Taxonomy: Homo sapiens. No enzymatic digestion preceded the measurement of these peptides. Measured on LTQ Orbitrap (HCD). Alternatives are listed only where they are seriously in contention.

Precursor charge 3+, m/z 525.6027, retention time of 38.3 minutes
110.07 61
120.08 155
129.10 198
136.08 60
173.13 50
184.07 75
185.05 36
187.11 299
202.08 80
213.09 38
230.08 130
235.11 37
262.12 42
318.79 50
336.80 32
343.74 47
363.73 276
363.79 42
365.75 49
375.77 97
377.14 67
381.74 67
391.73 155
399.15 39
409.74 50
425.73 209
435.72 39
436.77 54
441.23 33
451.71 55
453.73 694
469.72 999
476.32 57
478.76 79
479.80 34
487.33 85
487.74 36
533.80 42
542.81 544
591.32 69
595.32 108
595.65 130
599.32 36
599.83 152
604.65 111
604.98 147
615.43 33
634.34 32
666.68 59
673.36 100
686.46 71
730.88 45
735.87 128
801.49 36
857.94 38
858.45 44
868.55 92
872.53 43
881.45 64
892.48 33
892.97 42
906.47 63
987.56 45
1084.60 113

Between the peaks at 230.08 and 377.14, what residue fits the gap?
It works out to 147.06, which fits phenylalanine (F) (residue mass 147.07).

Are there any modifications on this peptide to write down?
Nope.

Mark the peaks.
| m/z | ion |
|---|---|
| 542.81 | y10²⁺ |
| 129.10 | y1-H2O |
| 120.08 | immonium F |
| 599.83 | y11²⁺ |
| 230.08 | b2 |
| 1084.60 | y10 |
| 673.36 | y12²⁺ |
| 487.33 | y4 |
| 202.08 | a2 |
| 686.46 | y6 |
| 591.32 | y11-NH3²⁺ |
| 377.14 | b3 |
| 436.77 | y8²⁺ |
| 343.74 | y6²⁺ |
| 730.88 | y13²⁺ |
| 987.56 | y9 |
| 872.53 | y8 |
| 533.80 | y10-H2O²⁺ |
| 399.15 | int PDAD |
| 801.49 | y7 |
| 615.43 | y5 |

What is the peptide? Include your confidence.
NDFNPDADAKALRK
Confidence in the match: 99%
Not ruled out: nothing close